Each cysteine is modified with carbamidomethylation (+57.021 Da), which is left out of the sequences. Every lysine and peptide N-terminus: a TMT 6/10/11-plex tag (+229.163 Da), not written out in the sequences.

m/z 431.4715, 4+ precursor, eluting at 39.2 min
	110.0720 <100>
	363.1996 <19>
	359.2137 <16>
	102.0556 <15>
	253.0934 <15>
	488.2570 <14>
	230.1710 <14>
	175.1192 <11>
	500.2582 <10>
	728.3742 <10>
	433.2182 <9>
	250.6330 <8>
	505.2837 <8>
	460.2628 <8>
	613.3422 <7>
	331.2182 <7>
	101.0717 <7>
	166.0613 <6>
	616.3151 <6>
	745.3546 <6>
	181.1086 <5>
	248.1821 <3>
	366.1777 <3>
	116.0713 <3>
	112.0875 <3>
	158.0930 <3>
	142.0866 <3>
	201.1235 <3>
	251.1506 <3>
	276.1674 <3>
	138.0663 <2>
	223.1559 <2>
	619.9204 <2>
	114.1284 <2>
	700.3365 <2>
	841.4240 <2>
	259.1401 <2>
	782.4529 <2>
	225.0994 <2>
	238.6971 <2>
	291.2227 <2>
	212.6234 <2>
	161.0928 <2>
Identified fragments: imm. Q at 101.07; imm. E at 102.06; imm. H at 110.07; imm. R-NH3 at 112.09; y1-NH3 at 158.09; y1 at 175.12; int. LH-CO at 223.16; int. HS at 225.10; whole tag at 230.17; y4(2+) at 250.63; int. LH at 251.15; int. HD at 253.09; y2-NH3 at 259.14; y2 at 276.17; a1 at 331.22; b1 at 359.21; y3 at 363.20; int. LHD at 366.18; y7(2+) at 433.22; a2 at 460.26; b2 at 488.26; y4 at 500.26; y5 at 613.34; b3 at 616.32; y6 at 728.37; b4 at 745.35; b5-NH3 at 841.42
Best match: EEQELHDIHSTR 0.99
Monoisotopic mass: 1721.8536 Da
Precursor mass error: +1.9 ppm
Intensity explained: 86%
From protein: Neuronal membrane glycoprotein M6-a (Gpm6a, P35802)
Measured neutral mass: 1721.857 Da
Residues whose order the peaks leave open: none

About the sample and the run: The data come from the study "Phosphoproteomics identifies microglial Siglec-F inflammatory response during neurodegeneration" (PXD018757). Species sampled: Mus musculus. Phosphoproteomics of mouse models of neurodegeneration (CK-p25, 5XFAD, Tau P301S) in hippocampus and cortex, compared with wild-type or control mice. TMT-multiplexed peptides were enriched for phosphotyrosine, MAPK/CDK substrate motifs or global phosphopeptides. Sample details: method: TMT labelled, phosphopeptide enrichment, LC-MS/MS. enzyme=trypsin. Precursors were fragmented using HCD.